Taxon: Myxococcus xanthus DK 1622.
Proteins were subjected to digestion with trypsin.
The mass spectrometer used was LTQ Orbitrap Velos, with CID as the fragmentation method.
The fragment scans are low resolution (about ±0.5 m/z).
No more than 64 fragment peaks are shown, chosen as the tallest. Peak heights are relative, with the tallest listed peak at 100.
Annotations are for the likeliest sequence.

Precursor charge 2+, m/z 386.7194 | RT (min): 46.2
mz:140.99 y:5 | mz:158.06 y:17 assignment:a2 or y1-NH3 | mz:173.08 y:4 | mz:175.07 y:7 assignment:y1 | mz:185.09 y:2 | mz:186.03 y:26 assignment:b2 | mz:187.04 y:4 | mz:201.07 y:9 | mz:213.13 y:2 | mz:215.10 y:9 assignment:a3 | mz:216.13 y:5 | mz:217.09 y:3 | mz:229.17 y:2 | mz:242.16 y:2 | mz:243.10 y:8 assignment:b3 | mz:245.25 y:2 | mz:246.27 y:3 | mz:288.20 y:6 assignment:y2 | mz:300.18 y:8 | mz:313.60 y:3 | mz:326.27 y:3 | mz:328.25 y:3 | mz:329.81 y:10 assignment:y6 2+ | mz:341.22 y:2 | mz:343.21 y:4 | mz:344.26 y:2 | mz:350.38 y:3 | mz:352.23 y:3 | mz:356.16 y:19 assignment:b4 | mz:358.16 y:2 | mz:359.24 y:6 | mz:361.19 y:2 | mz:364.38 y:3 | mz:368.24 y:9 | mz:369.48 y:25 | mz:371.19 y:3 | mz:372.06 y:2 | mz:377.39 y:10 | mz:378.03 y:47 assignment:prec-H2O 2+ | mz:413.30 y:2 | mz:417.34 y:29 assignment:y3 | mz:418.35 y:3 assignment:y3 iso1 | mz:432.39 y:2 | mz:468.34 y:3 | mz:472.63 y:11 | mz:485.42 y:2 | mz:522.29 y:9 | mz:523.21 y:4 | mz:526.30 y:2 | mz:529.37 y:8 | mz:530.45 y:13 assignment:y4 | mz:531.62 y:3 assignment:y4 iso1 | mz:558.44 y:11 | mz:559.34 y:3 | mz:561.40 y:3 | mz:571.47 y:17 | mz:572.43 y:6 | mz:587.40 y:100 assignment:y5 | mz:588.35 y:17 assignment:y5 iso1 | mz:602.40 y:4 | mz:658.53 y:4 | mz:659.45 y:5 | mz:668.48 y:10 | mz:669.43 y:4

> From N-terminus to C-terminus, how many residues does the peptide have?
7 residues.

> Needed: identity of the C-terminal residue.
That is arginine (R).

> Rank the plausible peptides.
NAGLELR
Confidence: 0.99

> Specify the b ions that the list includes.
b2, b3 and b4.

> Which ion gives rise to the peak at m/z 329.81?
m/z 329.81 = y6 2+; the last 6 residues (AGLELR), charge 2+.

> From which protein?
DUF481 domain-containing protein (MXAN_6090, Q1CZE8), residues 160 to 166.

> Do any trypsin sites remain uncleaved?
The peptide contains none.